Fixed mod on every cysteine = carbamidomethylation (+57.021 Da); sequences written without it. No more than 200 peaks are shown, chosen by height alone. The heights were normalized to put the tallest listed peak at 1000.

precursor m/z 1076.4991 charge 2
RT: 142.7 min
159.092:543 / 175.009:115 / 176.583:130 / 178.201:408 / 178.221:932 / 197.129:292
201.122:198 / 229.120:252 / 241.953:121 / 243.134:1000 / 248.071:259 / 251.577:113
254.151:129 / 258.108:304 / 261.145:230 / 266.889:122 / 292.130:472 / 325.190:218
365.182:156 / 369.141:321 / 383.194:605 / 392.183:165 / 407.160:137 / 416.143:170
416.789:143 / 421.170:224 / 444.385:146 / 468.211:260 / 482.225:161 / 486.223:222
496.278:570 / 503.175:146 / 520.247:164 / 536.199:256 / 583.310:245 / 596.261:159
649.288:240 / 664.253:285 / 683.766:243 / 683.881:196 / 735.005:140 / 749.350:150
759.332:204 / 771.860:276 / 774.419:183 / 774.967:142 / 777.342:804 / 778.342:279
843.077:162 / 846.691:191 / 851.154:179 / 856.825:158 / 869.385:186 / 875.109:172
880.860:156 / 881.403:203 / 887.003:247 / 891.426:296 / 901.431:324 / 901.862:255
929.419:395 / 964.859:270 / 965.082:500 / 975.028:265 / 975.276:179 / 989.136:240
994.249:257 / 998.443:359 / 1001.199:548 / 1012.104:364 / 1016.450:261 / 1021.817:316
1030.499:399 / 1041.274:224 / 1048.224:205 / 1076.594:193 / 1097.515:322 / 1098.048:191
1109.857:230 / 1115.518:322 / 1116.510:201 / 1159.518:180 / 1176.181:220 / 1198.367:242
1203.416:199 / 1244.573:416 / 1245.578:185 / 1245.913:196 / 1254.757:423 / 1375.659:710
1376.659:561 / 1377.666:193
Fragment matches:
| m/z | ion |
|---|---|
| 159.092 | immonium W |
| 201.122 | a2 |
| 229.120 | b2 |
| 243.134 | y2-H2O |
| 254.151 | int PGV |
| 258.108 | int EGA |
| 261.145 | y2 |
| 325.190 | int APGV |
| 383.194 | int PGVE |
| 392.183 | b3 |
| 407.160 | int DYQ |
| 421.170 | int YQE |
| 496.278 | int PGVEI |
| 520.247 | b4 |
| 536.199 | int DYQE |
| 583.310 | int PGVEIS |
| 649.288 | b5 |
| 749.350 | a7 |
| 759.332 | b7-H2O |
| 777.342 | b7 |
| 778.342 | b7 13C |
| 1030.499 | b10 |
| 1159.518 | b11 |
| 1375.659 | y12 |
| 1376.659 | y12 13C |
| 1377.666 | y12 13C2 |
Call: LDYQEGAPGVEISCWSVEL
Match confidence: strong
Lower-ranked matches: none
PTMs: only the fixed ones
Formula: C95H142N22O33S
Mass error: +0.3 ppm
Matched intensity: 35%
Backbone bonds with an ion: 8 of 18
Measured neutral mass: 2150.984 Da
Order taken from the database: L1-D2, G6-A7, P8-V10, I12-V17, E18-L19

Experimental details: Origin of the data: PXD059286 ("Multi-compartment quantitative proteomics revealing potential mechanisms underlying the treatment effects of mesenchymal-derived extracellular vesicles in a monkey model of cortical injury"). Source organism: Macaca mulatta. Experimental condition: material: depleted plasma; health: cortical injury of primary motor cortex; time: 14 days after injury (before second infusion). The peptides come from proteins digested with trypsin. Fragmentation was carried out by HCD, with Orbitrap Fusion Lumos as the instrument.